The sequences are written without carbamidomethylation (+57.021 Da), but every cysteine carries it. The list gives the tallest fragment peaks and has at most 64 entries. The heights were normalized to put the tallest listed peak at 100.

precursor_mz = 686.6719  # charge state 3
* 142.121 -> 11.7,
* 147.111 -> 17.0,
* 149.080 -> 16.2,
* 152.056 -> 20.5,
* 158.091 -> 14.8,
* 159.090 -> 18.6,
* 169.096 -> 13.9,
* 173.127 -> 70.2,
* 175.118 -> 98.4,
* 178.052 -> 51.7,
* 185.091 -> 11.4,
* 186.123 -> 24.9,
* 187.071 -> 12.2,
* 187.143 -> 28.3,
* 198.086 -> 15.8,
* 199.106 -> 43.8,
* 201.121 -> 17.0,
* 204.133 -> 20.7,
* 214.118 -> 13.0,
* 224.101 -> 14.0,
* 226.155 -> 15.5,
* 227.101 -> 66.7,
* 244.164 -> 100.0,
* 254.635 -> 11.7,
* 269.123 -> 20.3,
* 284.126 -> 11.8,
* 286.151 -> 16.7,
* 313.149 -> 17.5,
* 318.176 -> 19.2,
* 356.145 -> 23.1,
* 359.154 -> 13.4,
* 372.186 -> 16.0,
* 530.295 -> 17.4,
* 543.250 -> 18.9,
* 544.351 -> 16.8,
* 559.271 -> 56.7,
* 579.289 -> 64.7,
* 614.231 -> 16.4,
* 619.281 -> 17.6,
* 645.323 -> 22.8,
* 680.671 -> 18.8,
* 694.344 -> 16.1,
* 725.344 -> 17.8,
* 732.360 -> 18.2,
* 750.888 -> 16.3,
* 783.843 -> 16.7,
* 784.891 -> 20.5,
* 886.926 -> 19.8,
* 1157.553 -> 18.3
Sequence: ERQEQLEREQLEWER [high]
Molecular formula: C86H136N28O31; Calculated monoisotopic mass: 2056.9926 Da; Matched intensity: 24%; Bonds covered: 7 of 14; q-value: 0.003; From protein: Protein enabled homolog (ENAH, Q8N8S7); Residues: 246-260; Taxon: Homo sapiens
Annotated peaks:
158.091: y1-NH3
159.090: imm W
175.118: y1
269.123: b2-NH3
286.151: b2
543.250: b4
619.281: y4
680.671: prec-H2O+++
694.344: y10++
732.360: y5
784.891: b12++
886.926: y13++

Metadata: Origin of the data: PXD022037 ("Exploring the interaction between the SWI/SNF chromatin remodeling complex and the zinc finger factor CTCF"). The origin of the sample is Homo sapiens. The sample: strain: WiT49; material: cell lysate immunoprecipitate; genotype: CTCF overexpression; treatment: anti-CTCF immunoprecipitation; lysate pretreatment: Benzonase. Proteolytic enzyme: trypsin. Mass spectrometer: Q Exactive HF. Fragmentation method: HCD.